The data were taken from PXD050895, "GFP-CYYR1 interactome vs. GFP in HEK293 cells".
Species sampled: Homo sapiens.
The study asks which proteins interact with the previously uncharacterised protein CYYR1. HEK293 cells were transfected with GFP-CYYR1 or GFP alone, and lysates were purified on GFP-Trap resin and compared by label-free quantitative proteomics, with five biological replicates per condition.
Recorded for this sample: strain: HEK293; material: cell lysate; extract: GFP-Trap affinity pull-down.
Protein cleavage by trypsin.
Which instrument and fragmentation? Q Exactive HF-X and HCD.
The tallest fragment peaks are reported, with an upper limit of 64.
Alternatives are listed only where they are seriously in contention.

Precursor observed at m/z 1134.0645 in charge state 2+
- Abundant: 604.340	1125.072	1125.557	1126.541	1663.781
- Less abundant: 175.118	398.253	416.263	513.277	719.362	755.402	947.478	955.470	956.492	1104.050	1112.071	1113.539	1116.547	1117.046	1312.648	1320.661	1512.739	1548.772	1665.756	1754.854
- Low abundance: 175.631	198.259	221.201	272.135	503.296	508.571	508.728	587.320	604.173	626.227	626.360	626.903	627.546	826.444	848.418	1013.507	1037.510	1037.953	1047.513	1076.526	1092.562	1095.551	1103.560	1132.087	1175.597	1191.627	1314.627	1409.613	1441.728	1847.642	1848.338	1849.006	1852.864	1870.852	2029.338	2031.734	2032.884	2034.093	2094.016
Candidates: {"LQRDLEAEHVEVEDTTLNR": "99%"}
Chemical formula: C94H155N29O36
Calculated monoisotopic mass: 2266.1190 Da
Matched intensity: 65%
Bonds covered: 15 of 18
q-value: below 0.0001
Protein match: BolA-like protein 2 (BOLA2, Q9H3K6)
Location: 12-30
Organism: Homo sapiens
Neutral mass: 2266.114 Da
Order not fixed by the main ion series: L1-Q2, T16-N18
Fragment annotation: 604.340 = y5, 1125.557 = p-17^2+, 1663.781 = b14, 1125.072 = p-18^2+, 175.118 = y1, 513.277 = b4, 755.402 = b6, 955.470 = b8, 1312.648 = y11, 719.362 = y6, 1512.739 = y13, 947.478 = y8, 398.253 = b3, 1320.661 = b11, 1754.854 = y15, 1548.772 = b13, 1013.507 = y17^2+, 1076.526 = y9, 272.135 = y2-17, 848.418 = y7, 503.296 = y4, 826.444 = b7, 1092.562 = b9, 1191.627 = b10, 587.320 = y5-17, 1175.597 = y10, 626.360 = b5, 1852.864 = y16-17